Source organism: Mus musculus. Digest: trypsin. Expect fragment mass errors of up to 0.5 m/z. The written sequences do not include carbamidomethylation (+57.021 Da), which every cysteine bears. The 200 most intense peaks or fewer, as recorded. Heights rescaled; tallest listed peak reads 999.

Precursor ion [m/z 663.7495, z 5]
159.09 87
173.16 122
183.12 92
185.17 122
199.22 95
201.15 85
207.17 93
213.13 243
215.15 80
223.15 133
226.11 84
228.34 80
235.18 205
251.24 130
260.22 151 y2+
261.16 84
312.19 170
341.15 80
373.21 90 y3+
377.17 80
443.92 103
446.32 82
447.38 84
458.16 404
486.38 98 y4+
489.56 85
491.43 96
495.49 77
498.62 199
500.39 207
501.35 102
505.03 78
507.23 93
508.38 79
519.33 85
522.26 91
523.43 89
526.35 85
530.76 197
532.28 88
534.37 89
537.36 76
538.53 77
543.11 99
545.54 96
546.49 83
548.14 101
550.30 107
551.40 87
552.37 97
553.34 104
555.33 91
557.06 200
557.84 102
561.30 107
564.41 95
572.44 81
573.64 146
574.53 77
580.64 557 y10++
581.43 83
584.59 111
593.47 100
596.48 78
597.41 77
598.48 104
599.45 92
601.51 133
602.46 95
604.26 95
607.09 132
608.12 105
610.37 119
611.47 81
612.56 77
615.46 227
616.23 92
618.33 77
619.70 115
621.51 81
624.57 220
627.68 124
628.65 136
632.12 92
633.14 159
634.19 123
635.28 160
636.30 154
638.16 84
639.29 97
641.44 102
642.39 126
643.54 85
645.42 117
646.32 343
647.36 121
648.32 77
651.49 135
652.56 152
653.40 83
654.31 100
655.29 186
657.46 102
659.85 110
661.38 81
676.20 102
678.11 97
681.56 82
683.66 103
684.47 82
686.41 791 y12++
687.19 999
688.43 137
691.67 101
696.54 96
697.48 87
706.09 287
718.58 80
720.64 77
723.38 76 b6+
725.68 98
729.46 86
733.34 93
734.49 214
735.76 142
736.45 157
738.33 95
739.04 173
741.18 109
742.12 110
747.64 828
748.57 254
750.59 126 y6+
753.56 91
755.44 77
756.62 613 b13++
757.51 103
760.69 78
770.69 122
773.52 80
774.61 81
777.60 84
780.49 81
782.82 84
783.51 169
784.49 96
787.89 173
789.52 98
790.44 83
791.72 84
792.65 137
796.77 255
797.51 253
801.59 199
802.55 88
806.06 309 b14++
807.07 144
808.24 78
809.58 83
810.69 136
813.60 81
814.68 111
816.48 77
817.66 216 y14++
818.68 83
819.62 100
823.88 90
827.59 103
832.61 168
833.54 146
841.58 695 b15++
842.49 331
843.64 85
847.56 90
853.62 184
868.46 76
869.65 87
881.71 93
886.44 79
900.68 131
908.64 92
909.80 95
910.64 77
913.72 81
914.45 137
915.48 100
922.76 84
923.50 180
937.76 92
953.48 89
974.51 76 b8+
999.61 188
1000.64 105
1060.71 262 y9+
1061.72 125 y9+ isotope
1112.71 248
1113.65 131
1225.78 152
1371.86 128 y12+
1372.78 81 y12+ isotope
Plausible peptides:
1. KTHIQDNHDGTYTVAYVPDVPGRYTILIK (confidence 0.99)
Theoretical neutral mass: 3313.7095 Da
Matched intensity: 16%
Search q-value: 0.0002
Source protein: Filamin-A (Flna, Q8BTM8)
Location: 1593-1621
Species: Mus musculus